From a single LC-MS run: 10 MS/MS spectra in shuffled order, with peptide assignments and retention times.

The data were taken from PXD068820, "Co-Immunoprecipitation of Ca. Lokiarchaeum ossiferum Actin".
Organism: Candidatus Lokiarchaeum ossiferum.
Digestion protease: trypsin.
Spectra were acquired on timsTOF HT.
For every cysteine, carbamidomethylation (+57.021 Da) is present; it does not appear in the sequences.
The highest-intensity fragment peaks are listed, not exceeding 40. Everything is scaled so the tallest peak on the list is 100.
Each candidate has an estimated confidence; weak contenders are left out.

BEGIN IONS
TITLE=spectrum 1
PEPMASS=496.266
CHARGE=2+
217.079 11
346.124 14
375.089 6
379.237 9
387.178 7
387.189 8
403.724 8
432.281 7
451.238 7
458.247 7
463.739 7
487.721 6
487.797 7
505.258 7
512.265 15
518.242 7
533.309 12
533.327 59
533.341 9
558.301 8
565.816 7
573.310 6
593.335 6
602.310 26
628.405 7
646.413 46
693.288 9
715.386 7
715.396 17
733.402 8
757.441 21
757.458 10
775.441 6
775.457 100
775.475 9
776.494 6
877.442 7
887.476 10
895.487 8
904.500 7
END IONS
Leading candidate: SEELTVSVK
How sure: confident
Explained peaks:
217.079 → b2
346.124 → b3
432.281 → y4
533.327 → y5
628.405 → y6-H2O
646.413 → y6
757.441 → y7-H2O
775.457 → y7
887.476 → y8-NH3
904.500 → y8
Retention time: 29.4 min

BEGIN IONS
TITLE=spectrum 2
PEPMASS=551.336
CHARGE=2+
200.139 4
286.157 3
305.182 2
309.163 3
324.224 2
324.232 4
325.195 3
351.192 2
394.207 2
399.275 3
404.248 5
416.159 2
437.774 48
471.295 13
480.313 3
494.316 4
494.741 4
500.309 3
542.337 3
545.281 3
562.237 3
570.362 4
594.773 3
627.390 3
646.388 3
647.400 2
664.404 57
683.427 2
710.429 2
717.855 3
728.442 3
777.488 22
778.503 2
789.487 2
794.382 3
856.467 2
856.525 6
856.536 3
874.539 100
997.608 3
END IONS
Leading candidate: NLPILFVGTK
How sure: confident
Explained peaks:
200.139 → a2
305.182 → y3
404.248 → y4
437.774 → y8++
471.295 → int. PILF
494.316 → y9++
542.337 → p-H2O++
570.362 → int. PILFV
627.390 → int. PILFVG
646.388 → y6-H2O
664.404 → y6
777.488 → y7
856.525 → y8-H2O
874.539 → y8
Retention time: 53.3 min

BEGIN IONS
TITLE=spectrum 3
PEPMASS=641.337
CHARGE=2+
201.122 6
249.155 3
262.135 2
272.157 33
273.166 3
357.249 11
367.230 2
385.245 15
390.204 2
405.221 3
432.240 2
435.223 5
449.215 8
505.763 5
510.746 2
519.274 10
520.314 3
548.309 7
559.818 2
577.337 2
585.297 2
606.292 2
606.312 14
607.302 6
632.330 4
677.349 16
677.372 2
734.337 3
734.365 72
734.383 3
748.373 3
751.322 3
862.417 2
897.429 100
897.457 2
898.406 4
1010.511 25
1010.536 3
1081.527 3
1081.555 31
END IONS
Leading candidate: SLAIYGASSGLDK
How sure: confident
Explained peaks:
201.122 → b2
262.135 → y2
272.157 → b3
357.249 → a4
367.230 → b4-H2O
385.245 → b4
432.240 → y4
449.215 → y9++
505.763 → y10++
519.274 → y5
520.314 → a5
548.309 → b5
606.312 → y6
632.330 → p-H2O++
677.349 → y7
734.365 → y8
897.429 → y9
1010.511 → y10
1081.555 → y11
Retention time: 37.7 min

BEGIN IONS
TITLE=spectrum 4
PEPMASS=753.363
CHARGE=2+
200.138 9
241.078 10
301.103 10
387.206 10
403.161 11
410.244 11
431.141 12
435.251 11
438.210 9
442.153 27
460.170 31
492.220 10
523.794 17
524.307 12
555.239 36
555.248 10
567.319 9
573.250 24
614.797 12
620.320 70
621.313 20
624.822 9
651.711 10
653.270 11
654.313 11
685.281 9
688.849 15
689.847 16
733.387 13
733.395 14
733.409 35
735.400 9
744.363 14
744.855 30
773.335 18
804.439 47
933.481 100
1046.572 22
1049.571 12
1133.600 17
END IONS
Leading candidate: [Acetyl]-SENSLEALGEMRK
How sure: confident
Explained peaks:
241.078 → b2-H2O
442.153 → b4-H2O
460.170 → b4
523.794 → y9++
555.239 → b5-H2O
573.250 → b5
620.320 → y5
685.281 → b6-NH3
688.849 → y12++
733.409 → y6
744.363 → p-H2O++
744.855 → p-NH3++
773.335 → b7
804.439 → y7
933.481 → y8
1046.572 → y9
1133.600 → y10
Retention time: 41.2 min

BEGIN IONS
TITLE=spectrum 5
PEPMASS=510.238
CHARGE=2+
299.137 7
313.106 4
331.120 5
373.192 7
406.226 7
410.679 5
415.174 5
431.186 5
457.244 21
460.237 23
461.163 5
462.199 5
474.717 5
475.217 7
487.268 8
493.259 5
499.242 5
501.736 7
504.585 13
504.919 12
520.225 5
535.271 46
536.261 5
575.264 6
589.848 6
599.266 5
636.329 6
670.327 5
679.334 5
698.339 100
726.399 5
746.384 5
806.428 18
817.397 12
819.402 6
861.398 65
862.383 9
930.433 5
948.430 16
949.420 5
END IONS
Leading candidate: ASYYETSAK
How sure: confident
Explained peaks:
406.226 → y4
474.717 → y8++
535.271 → y5
698.339 → y6
861.398 → y7
948.430 → y8
Retention time: 18.1 min

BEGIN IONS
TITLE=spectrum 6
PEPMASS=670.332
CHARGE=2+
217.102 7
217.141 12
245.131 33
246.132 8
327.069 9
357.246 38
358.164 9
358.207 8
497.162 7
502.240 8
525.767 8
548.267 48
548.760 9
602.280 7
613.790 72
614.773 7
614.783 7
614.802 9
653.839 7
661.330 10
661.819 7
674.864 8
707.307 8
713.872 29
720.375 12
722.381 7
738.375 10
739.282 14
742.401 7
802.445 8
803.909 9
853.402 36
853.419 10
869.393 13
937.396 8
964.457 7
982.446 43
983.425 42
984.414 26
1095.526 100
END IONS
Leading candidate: LMLEDEHDPLK
How sure: confident
Explained peaks:
245.131 → b2
357.246 → y3
497.162 → int. DEHD
548.267 → y9++
602.280 → b5
613.790 → y10++
661.330 → p-H2O++
661.819 → p-NH3++
738.375 → y6
853.402 → y7
982.446 → y8
1095.526 → y9
Retention time: 35.6 min

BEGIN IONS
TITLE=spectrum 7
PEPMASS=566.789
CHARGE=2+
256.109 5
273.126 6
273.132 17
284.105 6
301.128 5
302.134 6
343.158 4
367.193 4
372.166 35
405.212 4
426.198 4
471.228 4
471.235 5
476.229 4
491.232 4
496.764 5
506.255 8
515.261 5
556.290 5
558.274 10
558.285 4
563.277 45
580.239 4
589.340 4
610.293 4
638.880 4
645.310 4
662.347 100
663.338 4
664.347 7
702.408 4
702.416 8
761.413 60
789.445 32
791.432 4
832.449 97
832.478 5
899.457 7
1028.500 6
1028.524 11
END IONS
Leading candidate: NWAVVGTETR
How sure: confident
Explained peaks:
273.132 → a2
284.105 → b2-NH3
301.128 → b2
372.166 → b3
405.212 → y3
471.235 → b4
506.255 → y4
558.274 → p-NH3++
563.277 → y5
610.293 → b6-NH3
662.347 → y6
761.413 → y7
832.449 → y8
Retention time: 33.7 min

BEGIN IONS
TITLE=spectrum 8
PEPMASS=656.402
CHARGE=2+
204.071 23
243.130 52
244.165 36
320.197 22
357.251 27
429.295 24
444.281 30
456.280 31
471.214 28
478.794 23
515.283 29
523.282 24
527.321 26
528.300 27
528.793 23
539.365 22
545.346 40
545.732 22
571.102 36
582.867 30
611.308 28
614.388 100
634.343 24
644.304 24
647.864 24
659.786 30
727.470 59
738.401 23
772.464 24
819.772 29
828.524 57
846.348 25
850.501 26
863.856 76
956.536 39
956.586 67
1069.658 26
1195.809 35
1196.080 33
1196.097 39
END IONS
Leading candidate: ELLQTIGISIPK
How sure: confident
Explained peaks:
243.130 → b2
244.165 → y2
357.251 → y3
444.281 → y4
456.280 → int. LLQT
478.794 → y9++
539.365 → y5-H2O
582.867 → y11-H2O++
614.388 → y6
727.470 → y7
738.401 → b7-NH3
828.524 → y8
850.501 → b8-H2O
956.586 → y9
1069.658 → y10
Retention time: 54.2 min

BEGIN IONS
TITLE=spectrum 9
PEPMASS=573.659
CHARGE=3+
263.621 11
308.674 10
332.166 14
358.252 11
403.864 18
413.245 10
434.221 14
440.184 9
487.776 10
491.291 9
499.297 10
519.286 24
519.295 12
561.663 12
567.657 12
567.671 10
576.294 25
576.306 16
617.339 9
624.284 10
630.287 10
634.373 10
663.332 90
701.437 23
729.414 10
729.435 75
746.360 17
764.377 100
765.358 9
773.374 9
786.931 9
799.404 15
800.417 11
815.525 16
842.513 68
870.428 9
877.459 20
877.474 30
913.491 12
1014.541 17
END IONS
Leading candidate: KYNIPLILTSAATGEK
How sure: confident
Explained peaks:
308.674 → b5++
332.166 → y7++
413.245 → b7-NH3++
434.221 → y4
519.295 → b4
567.657 → p-H2O+++
576.294 → y6
634.373 → b12-H2O++
663.332 → y7
729.435 → b6
746.360 → y8-H2O
764.377 → y8
786.931 → b15++
842.513 → b7
877.459 → y9
Retention time: 48.6 min

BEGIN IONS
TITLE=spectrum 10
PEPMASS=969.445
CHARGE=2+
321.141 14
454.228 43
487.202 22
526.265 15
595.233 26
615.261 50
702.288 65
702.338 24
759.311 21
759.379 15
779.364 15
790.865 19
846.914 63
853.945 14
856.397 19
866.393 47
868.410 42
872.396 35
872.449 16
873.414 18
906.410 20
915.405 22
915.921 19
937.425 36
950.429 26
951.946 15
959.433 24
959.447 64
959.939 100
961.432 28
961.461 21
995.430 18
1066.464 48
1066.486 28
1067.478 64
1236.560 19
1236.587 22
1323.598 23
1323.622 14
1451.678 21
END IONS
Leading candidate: DLEEQSGIAESLADDMSK
How sure: confident
Explained peaks:
487.202 → b4
595.233 → y5
615.261 → b5
702.288 → b6
759.311 → b7
779.364 → y7
790.865 → y15++
866.393 → y8
872.396 → b8
995.430 → y9
1066.464 → y10
1236.587 → y12
1323.598 → y13
1451.678 → y14
Retention time: 50.0 min